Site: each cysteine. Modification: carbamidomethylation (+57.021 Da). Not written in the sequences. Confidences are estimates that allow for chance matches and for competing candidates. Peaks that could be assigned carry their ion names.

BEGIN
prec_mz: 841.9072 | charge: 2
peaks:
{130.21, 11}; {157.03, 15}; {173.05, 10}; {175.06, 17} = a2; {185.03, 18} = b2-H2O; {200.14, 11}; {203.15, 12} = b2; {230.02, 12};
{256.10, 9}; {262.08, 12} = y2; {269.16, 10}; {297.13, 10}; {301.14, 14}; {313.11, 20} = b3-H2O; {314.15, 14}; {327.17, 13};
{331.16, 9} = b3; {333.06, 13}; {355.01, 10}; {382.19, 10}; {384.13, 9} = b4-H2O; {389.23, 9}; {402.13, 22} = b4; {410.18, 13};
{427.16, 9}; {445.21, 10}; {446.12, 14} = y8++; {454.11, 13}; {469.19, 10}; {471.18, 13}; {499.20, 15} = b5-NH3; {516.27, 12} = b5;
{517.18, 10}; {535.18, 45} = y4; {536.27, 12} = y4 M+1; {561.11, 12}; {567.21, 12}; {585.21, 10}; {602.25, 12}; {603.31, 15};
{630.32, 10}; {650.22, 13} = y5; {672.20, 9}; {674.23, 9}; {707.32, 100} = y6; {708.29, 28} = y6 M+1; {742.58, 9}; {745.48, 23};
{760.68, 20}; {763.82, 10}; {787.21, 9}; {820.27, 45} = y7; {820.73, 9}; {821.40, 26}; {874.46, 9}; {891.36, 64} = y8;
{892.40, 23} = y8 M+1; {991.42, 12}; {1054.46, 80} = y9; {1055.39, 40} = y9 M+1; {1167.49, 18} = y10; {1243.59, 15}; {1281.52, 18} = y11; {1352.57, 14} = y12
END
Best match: TTQANIYAIGDCIDK - firm, 99%
Matched intensity: 58% | Cleavages seen: 11 of 14 | Source protein: Glutathione reductase (Tery_4747, Q10VM1) | Measured neutral mass: 1681.800 Da | Residues the ladder does not order: C12-I13, D14-K15

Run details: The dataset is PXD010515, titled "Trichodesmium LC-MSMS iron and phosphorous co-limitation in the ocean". The analysed material came from Trichodesmium erythraeum IMS101. Recorded for this sample: strain: IMS101. Proteins were proteolysed with trypsin. Run on Orbitrap Fusion. Fragments were measured at unit resolution, so match them within 0.5 m/z.